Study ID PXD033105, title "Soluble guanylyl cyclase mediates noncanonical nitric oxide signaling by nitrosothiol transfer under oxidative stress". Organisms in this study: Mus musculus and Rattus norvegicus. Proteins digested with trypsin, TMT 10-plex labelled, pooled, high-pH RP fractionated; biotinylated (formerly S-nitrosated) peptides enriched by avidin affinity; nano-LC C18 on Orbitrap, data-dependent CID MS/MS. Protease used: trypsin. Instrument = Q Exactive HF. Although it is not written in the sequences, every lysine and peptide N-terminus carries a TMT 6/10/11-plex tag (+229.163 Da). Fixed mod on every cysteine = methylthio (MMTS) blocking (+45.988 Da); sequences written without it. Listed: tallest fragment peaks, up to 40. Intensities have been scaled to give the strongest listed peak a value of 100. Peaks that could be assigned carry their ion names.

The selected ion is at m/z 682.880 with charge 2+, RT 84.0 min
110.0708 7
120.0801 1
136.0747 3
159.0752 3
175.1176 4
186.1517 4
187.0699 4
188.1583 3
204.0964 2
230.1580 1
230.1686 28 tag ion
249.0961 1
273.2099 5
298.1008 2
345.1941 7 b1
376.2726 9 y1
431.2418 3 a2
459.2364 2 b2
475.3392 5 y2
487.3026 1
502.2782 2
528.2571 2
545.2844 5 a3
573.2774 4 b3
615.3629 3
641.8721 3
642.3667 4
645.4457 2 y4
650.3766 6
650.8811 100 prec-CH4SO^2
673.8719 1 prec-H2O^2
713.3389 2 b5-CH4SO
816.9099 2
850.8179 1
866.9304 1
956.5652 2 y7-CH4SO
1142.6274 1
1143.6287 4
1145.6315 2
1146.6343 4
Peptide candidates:
1. DNNM(+15.99)GLVK (firm, 99%)
Modified residues: oxidation on M4 | Chemical formula: C52[13C]8H103N13[15N]2O18S | Share of listed intensity explained: 68% | Backbone bonds with an ion: 6 of 7 | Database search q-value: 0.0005 | Precursor neutral mass: 1363.745 Da | Stretches of unproven order: G5-L6